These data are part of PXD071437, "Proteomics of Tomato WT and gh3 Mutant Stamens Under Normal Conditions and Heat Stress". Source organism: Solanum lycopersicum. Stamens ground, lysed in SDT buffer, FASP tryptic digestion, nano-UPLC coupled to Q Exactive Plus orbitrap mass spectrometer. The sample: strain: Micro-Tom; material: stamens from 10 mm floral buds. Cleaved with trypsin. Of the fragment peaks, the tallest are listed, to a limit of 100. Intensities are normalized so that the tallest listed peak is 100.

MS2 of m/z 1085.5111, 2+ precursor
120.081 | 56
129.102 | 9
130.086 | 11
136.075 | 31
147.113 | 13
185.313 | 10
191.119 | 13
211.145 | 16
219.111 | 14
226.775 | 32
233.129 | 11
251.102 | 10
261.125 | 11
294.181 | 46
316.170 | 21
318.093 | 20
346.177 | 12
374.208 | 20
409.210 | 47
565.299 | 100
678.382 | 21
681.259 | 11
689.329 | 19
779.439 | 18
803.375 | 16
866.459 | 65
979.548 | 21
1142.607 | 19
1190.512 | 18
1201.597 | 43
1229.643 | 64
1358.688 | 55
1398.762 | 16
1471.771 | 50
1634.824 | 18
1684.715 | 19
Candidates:
1) FADDSYLESYISTIGVDFK [0.99]
Molecular formula: C100H144N20O34
Calculated monoisotopic mass: 2169.0154 Da
Mass error: -3.6 ppm
Cleavages seen: 14 of 18
Ion assignments: 565.299 y5; 866.459 y8; 1229.643 y11; 120.081 imm F; 1358.688 y12; 1471.771 y13; 409.210 y3; 294.181 y2; 136.075 imm Y; 678.382 y6; 979.548 y9; 318.093 int. DDS; 1142.607 y10; 779.439 y7; 1634.824 y14; 219.111 b2; 191.119 a2; 147.113 y1; 681.259 b6-H2O; 130.086 y1-NH3; 251.102 int. SY; 129.102 y1-H2O